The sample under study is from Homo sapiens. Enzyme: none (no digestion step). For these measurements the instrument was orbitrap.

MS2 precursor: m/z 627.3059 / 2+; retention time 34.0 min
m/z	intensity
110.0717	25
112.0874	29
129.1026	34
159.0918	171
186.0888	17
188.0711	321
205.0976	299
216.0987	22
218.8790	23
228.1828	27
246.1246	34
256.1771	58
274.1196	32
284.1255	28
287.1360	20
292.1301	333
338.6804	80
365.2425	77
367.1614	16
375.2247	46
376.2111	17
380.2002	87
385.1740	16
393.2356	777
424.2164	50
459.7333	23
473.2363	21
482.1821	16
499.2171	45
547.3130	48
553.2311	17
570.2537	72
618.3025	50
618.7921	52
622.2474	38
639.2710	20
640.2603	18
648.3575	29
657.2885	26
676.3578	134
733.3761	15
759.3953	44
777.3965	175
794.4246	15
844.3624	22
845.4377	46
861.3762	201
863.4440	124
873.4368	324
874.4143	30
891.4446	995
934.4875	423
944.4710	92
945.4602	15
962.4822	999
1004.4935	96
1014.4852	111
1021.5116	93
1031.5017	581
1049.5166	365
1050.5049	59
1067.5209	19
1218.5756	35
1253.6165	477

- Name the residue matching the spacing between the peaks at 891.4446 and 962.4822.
  The gap is 71.0376, which matches alanine (A), residue mass 71.0371.

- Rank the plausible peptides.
  1) RVHPGETNASW 99%

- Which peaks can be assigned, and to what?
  {"205.0976": "y1", "292.1301": "y2", "861.3762": "y8", "256.1771": "b2", "393.2356": "b3", "547.3130": "b5", "676.3578": "b6", "338.6804": "b6++", "777.3965": "b7", "891.4446": "b8", "962.4822": "b9", "1049.5166": "b10", "274.1196": "y2-H2O", "375.2247": "b3-H2O", "376.2111": "b3-NH3", "759.3953": "b7-H2O", "380.2002": "b7-H2O++", "873.4368": "b8-H2O", "874.4143": "b8-NH3", "944.4710": "b9-H2O", "945.4602": "b9-NH3", "473.2363": "b9-NH3++", "1031.5017": "b10-H2O", "228.1828": "a2", "365.2425": "a3", "648.3575": "a6", "863.4440": "a8", "934.4875": "a9", "618.3025": "precursor-H2O++", "618.7921": "precursor-NH3++", "186.0888": "internal NA", "216.0987": "internal TN", "284.1255": "internal PGE", "287.1360": "internal TNA", "385.1740": "internal PGET", "499.2171": "internal PGETN", "570.2537": "internal PGETNA", "110.0717": "imm. H", "112.0874": "imm. R-NH3", "159.0918": "imm. W"}

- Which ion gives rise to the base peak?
  The peak at m/z 962.4822 belongs to b9, i.e. the first 9 residues (RVHPGETNA), charge 1+.

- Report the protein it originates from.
  Cytosolic carboxypeptidase 1 (AGTPBP1, Q9UPW5), residues 918 to 928.